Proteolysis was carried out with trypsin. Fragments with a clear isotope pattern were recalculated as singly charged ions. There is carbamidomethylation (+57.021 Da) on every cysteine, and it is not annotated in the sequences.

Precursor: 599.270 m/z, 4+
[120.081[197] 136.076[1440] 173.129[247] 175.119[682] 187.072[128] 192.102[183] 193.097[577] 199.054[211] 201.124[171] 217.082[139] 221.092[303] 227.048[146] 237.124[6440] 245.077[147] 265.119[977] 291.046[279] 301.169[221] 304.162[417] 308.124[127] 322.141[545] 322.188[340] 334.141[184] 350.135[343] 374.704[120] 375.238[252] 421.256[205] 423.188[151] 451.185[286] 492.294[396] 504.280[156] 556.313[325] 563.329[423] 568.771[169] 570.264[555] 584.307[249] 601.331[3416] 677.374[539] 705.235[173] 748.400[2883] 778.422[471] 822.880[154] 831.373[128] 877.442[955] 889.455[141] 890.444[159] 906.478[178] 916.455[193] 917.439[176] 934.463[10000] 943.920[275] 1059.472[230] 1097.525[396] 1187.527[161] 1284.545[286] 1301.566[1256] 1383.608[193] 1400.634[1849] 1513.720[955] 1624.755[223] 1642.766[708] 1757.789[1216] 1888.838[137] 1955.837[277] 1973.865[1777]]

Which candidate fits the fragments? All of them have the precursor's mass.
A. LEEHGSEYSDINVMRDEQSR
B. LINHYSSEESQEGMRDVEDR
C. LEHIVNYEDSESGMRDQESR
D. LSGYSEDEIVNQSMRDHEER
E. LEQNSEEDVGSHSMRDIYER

D, which is LSGYSEDEIVNQSMRDHEER.

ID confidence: almost certain, 99%
Fragment ions:
| m/z | ion |
|---|---|
| 136.08 | imm. Y |
| 173.13 | a2+ |
| 175.12 | y1+ |
| 201.12 | b2+ |
| 304.16 | y2+ |
| 308.12 | SGY internal |
| 334.14 | y5-H2O++ |
| 570.26 | y4+ |
| 943.92 | y15++ |
| 1059.47 | y8+ |
| 1187.53 | y9+ |
| 1284.55 | y10-NH3+ |
| 1301.57 | y10+ |
| 1383.61 | y11-NH3+ |
| 1400.63 | y11+ |
| 1513.72 | y12+ |
| 1624.76 | y13-H2O+ |
| 1642.77 | y13+ |
| 1757.79 | y14+ |
| 1955.84 | y16-H2O+ |
| 1973.87 | y16+ |